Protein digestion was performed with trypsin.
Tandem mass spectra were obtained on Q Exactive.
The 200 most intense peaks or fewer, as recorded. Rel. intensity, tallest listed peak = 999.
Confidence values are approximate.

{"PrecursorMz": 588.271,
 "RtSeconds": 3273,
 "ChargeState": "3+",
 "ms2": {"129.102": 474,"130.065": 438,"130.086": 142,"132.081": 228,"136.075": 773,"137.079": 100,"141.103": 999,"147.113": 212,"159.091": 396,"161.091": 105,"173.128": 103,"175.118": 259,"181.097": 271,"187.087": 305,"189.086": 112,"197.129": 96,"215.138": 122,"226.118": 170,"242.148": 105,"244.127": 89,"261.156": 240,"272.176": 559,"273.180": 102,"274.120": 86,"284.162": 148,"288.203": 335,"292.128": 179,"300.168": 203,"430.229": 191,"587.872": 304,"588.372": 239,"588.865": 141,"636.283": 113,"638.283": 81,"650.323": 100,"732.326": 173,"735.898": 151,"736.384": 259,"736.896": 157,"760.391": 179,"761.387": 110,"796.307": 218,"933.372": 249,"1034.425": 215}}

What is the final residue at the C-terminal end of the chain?
Residue: lysine (K).

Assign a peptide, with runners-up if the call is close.
LWTSLQTHC(+57.02)C(+57.02)SQNK
Conf.: confident
Lower-ranked matches: none

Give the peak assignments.
147.11: y1; 261.16: y2; 636.28: y5; 796.31: y6; 933.37: y7; 1034.43: y8; 638.28: y10²⁺; 732.33: y12²⁺; 300.17: b2; 129.10: y1-H2O; 130.09: y1-NH3; 244.13: y2-NH3; 272.18: a2; 430.23: int. TSLQ; 159.09: W immonium; 273.18: a2 M+1

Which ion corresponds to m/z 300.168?
m/z: 300.168 | Ion: b2 | Description: the first 2 residues (LW), charge 1+

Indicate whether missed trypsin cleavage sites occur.
The peptide contains none.

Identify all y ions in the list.
y1, y2, y5, y6, y7, y8, y10 and y12.

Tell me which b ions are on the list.
b2.